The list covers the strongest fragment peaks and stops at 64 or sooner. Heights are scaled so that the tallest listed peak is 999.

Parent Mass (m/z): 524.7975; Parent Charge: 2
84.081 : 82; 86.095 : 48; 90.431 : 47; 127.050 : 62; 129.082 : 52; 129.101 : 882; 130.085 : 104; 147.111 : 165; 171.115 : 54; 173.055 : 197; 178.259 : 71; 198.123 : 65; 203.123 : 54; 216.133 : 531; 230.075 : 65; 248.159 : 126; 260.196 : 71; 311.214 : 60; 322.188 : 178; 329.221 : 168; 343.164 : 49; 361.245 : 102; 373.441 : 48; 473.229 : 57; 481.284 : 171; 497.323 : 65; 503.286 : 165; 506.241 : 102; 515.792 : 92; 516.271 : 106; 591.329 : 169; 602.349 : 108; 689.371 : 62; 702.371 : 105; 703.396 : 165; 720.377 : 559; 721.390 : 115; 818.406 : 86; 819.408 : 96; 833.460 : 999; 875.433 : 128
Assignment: unidentified

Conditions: Sample conditions: organism: Saccharomyces cerevisiae. Digestion was done with trypsin. Fragmentation type: HCD.